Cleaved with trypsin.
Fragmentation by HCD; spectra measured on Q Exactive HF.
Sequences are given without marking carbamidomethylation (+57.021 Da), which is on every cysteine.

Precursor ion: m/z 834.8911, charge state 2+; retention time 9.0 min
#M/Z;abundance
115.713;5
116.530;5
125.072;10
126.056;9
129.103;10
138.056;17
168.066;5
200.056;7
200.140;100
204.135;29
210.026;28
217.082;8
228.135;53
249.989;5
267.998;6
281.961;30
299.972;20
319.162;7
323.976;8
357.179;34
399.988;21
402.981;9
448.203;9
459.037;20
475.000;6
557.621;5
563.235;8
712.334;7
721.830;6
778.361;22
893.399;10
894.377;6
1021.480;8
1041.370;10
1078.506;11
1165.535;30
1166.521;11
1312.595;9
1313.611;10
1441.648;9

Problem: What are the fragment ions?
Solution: 204.135: y(2) +GK, 319.162: y(3) +D, 448.203: y(4) +E, 563.235: y(5) +D, 778.361: y(7) +SK, 1021.480: y(9) +KD, 1078.506: y(10) +G, 1165.535: y(11) +S, 1312.595: y(12) +F, 1441.648: y(13) +E, 228.135: b(2) +NI, 357.179: b(3) +E, 129.103: y(1)-H2O, 200.140: a(2)

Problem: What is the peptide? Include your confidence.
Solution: NIEFSGKDSKDEDGK
Assignment confidence: almost certain
Close rivals: none